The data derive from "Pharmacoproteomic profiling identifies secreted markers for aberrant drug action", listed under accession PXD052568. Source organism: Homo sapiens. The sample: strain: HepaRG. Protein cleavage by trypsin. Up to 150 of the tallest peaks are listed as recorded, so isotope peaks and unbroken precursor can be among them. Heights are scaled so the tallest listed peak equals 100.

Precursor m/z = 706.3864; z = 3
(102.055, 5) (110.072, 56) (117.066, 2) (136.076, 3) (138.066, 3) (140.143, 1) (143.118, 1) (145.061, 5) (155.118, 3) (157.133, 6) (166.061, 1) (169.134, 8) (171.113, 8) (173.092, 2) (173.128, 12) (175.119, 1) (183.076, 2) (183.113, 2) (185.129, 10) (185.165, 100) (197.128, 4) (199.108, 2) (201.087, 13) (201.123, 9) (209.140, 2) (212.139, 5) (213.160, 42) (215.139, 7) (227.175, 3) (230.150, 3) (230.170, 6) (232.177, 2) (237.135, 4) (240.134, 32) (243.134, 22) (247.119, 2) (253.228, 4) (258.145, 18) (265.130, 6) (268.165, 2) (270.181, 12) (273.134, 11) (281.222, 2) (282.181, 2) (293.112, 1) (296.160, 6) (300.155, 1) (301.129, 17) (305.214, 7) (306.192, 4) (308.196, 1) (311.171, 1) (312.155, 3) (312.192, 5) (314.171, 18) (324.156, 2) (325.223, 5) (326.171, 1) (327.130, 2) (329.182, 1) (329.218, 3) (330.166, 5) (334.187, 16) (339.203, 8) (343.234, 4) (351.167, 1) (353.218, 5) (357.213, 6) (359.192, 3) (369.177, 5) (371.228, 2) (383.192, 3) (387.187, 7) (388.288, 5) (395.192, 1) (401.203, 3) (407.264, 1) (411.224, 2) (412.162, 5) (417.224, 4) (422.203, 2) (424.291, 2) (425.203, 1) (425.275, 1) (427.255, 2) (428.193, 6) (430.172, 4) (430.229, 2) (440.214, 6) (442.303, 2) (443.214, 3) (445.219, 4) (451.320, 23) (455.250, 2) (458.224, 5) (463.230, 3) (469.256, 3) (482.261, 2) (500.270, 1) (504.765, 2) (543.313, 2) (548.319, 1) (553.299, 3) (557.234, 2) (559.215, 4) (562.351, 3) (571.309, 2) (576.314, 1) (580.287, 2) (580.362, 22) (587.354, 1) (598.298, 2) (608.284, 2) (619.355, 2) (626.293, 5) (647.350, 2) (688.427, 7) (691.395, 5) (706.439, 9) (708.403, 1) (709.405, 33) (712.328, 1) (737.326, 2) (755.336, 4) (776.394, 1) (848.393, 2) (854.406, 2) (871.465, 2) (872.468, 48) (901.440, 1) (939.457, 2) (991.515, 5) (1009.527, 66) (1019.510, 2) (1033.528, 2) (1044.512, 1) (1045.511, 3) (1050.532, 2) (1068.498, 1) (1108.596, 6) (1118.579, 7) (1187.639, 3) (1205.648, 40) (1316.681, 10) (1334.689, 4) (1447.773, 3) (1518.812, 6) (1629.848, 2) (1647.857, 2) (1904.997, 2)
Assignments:
451.320 → y1 +K(tmtpro)
580.362 → y2 +E
709.405 → y3 +E
872.468 → y4 +Y
1009.527 → y5 +H
1108.596 → y6 +V
1205.648 → y7 +P
1334.689 → y8 +E
1447.773 → y9 +L
1518.812 → y10 +A
1647.857 → y11 +E
1904.997 → y14 +GSL
213.160 → b2 +VL
270.181 → b3 +G
357.213 → b4 +S
562.351 → y2-H2O
691.395 → y3-H2O
991.515 → y5-H2O
1187.639 → y7-H2O
1316.681 → y8-H2O
1629.848 → y11-H2O
339.203 → b4-H2O
185.165 → a2
329.218 → a4
117.066 → GS-CO internal
143.118 → LG-CO internal
145.061 → GS internal
157.133 → AL-CO internal
169.134 → PV-CO internal
171.113 → LG internal
173.092 → EA-CO internal
173.128 → SL-CO internal
183.076 → EA-H2O internal
183.113 → SL-H2O internal
185.129 → AL internal
197.128 → PV internal
201.087 → EA internal
201.123 → SL internal
209.140 → VH-CO internal
215.139 → LE-CO internal
237.135 → VH internal
240.134 → LGS-H2O internal
243.134 → LE internal
258.145 → LGS internal
273.134 → HY-CO internal
293.112 → YE internal
296.160 → LEA-H2O internal
301.129 → HY internal
312.155 → SLE-H2O internal
314.171 → LEA internal
326.171 → EPV internal
330.166 → SLE internal
334.187 → PVH internal
371.228 → LGSL internal
387.187 → GSLE internal
401.203 → SLEA internal
411.224 → ALEP internal
412.162 → HYE-H2O internal
427.255 → LEAL internal
430.172 → HYE internal
443.214 → EALE internal
463.230 → EPVH internal
559.215 → HYEE internal
626.293 → PVHYE internal
755.336 → PVHYEE internal
102.055 → imm(E)
110.072 → imm(H)
136.076 → imm(Y)
305.214 → cleaved tag
Match: VLGSLEALEPVHYEEK(tmtpro), 0.99
Mods: a TMTpro tag on K16
Molecular formula: C90[13C]7H154N20[15N]2O30
Calculated mass: 2116.1377 Da
Error: -0.1 ppm
Explained intensity: 79%
Cleavages seen: 14 of 15
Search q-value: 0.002
Organism: Homo sapiens
Neutral mass: 2116.137 Da
Order taken from the database: V1-L2